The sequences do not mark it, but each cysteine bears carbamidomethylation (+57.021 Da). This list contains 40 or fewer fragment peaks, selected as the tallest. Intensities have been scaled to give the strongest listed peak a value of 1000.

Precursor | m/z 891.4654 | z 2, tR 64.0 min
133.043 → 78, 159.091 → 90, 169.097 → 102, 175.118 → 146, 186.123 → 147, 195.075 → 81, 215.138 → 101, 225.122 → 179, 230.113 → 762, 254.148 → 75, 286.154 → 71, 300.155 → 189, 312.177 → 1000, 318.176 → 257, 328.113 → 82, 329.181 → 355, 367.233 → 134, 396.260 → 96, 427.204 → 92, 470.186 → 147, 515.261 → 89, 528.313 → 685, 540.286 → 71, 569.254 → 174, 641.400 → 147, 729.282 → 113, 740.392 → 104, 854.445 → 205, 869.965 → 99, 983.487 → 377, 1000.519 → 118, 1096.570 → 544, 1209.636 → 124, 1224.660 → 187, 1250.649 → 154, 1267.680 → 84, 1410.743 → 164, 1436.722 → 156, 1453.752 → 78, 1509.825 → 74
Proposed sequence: TQVWK(carb)LENSLLDHR (prob. 0.90)
Theoretical neutral mass: 1780.9220 Da
Mass error: -3.2 ppm
Share of listed intensity explained: 54%
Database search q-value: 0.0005
Species: Homo sapiens
Observed mass: 1780.916 Da
Matched peaks: y(2) = 312.177 | b(2) = 230.113 | y(9) = 1096.570 | y(8) = 983.487 | b(3) = 329.181 | y(7) = 854.445 | y(11)-NH3 = 1436.722 | y(10)-NH3 = 1250.649 | y(1) = 175.118 | y(3) = 427.204 | immonium W = 159.091 | b(4) = 515.261 | y(10) = 1267.680 | y(11) = 1453.752 | y(4) = 540.286 | VW internal = 286.154

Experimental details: The sample was sourced from Homo sapiens. Saliva from people presenting with symptoms suggestive of tuberculosis was profiled by label-free shotgun proteomics to find candidate diagnostic protein biomarkers. Eleven confirmed TB cases were age-matched with eleven patients with other respiratory diseases, and pooled TB and non-TB samples were also run. Conditions of this sample: material: saliva. Proteolytic enzyme: trypsin. Tandem mass spectra were obtained on Q Exactive by means of HCD fragmentation.